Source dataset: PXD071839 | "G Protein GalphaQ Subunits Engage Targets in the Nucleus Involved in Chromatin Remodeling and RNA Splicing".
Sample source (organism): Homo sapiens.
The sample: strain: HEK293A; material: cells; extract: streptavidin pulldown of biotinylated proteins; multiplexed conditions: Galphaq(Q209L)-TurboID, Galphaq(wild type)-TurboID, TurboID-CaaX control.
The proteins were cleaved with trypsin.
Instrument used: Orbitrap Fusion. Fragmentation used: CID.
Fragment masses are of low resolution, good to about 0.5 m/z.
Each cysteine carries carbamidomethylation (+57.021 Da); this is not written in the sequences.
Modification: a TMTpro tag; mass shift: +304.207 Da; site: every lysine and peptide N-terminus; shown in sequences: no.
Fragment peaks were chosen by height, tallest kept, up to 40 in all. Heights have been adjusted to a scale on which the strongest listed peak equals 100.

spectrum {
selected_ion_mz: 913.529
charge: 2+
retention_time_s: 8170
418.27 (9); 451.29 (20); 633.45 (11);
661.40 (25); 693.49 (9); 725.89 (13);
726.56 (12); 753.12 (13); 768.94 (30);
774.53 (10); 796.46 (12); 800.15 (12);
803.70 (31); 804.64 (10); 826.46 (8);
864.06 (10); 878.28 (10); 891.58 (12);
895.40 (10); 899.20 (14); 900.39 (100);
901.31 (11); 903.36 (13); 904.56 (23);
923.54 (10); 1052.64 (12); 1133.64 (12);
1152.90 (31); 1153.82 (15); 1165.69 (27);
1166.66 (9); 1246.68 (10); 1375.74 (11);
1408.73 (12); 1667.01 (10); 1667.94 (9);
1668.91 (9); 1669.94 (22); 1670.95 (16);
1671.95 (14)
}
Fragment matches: y1 (451.29); y3 (693.49); y5 (923.54); y6 (1052.64); y7 (1165.69); y9 (1408.73); b1 (418.27); b3 (661.40); b4 (774.53); b7 (1133.64); b8 (1246.68); b9 (1375.74); a3 (633.45); precursor-18(2+) (904.56); y7+i (1166.66)
Best match: IQDLETELEK
Match probability: 0.99
Mods: only the fixed ones
Calculated monoisotopic mass: 1825.0330 Da
Matched intensity: 32%
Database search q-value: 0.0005